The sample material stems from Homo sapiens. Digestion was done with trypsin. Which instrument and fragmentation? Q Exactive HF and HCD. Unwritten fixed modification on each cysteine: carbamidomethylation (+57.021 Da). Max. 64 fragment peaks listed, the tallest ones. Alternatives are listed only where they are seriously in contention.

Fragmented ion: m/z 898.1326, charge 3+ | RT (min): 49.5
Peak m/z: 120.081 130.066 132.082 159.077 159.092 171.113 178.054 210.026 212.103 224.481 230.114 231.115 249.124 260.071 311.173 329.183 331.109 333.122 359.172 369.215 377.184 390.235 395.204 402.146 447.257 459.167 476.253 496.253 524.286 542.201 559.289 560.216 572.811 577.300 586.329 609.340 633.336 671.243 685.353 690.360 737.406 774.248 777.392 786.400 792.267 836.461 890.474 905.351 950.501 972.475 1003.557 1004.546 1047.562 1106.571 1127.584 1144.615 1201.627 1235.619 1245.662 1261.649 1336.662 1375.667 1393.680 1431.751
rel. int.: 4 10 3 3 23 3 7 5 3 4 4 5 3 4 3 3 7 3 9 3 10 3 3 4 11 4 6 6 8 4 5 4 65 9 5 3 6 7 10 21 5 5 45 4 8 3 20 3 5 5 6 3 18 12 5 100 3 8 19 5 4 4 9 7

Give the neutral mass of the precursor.
Neutral mass = 3 × (m/z − 1.00728) = 2691.376 Da.

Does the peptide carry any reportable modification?
No, nothing to report.

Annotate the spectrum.
imm. F at 120.081, int SA at 159.077, imm. W at 159.092, int PN at 212.103, int TQ at 230.114, b2-H2O at 231.115, b2 at 249.124, int PNV at 311.173, int TQV at 329.183, b3-H2O at 359.172, b3 at 377.184, y3 at 395.204, b4 at 476.253, y4 at 496.253, y9++ at 524.286, b5-H2O at 559.289, y10++ at 572.811, b5 at 577.300, y5 at 609.340, y7 at 836.461, y8 at 950.501, y9 at 1047.562, y10-NH3 at 1127.584, y10 at 1144.615, y11 at 1245.662, b12 at 1261.649, y12 at 1431.751

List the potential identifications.
FTQVTPTSLSAQWTPPNVQLTGYR
Confidence in the match: confident, 99%

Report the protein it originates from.
Fibronectin (FN1, P02751), residues 1821 to 1844.